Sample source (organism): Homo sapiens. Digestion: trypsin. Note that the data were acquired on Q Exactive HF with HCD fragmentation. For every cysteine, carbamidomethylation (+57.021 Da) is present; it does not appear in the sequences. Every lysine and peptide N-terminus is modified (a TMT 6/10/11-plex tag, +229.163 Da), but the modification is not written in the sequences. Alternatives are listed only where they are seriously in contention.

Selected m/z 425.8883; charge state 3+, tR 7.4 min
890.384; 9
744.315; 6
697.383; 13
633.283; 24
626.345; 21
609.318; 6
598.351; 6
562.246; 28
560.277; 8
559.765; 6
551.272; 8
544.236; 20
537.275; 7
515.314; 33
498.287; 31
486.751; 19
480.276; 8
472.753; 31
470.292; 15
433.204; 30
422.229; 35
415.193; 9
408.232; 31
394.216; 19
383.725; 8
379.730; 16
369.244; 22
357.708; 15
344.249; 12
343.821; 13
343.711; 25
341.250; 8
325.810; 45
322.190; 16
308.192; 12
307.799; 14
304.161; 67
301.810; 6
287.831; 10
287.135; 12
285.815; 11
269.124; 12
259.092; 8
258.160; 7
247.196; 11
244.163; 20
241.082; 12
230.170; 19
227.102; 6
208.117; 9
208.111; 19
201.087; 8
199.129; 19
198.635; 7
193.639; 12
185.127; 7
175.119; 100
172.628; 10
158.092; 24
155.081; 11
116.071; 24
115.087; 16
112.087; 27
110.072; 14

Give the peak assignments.
y1 +R 175.119, y2 +E 304.161, y3 +E 433.204, y4 +E 562.246, y5 +A 633.283, y7 +EQ 890.384, b1++ +R 193.639, b2 +E 515.314, b2++ 258.160, b3++ +Q 322.190, b4++ +A 357.708, b5++ +E 422.229, b6++ +E 486.751, b7++ +E 551.272, y1-NH3 158.092, y2-NH3 287.135, y3-H2O 415.193, y4-H2O 544.236, y6-NH3 744.315, b2-NH3 498.287, b3-NH3 626.345, b4-NH3 697.383, internal-AE 201.087, internal-EE-H2O 241.082, internal-EE 259.092, Imm-R-NH3 112.087, tag ion 230.170

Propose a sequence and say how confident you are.
REQAEEER, 99%

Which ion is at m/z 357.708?
The m/z 357.708 peak is b4++, meaning the first 4 residues (REQA), charge 2+.